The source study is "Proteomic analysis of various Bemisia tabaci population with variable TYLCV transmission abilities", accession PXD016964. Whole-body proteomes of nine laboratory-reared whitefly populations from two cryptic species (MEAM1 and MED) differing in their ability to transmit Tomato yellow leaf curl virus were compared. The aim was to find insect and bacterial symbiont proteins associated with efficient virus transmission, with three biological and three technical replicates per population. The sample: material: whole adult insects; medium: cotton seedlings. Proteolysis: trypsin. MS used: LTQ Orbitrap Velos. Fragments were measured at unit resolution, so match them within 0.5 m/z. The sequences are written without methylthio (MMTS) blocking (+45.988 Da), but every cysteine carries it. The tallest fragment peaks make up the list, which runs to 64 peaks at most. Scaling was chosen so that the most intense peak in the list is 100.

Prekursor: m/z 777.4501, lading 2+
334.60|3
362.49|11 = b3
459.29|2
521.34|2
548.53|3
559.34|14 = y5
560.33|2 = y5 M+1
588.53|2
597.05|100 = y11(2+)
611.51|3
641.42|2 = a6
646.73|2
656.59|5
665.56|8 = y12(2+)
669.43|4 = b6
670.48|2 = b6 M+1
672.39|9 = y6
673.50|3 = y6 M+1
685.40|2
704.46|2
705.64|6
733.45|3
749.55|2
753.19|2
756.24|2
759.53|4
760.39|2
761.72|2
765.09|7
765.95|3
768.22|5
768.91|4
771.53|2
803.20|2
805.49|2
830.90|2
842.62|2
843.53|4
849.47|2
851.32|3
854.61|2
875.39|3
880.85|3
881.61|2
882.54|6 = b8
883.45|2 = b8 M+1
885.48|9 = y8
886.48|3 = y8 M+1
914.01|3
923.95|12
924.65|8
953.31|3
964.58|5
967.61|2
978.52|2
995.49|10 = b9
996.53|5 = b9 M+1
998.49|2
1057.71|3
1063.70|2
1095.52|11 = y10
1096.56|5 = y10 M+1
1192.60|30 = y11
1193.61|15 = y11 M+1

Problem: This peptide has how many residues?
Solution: Residue count: 14.

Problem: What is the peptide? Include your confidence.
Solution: (-17.03)-QIHPPINVLPSLSR (90%)

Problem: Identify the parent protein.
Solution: Vacuolar proton pump subunit B (BEMITA_LOCUS14145, A0A7S5HG76), residues 373 to 386.

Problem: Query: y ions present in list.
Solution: y5, y6, y8, y10, y11 and y12.

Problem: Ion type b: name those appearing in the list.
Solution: b3, b6, b8 and b9.

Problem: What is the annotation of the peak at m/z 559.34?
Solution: Identity of m/z 559.34: y5 - the last 5 residues (PSLSR), charge 1+.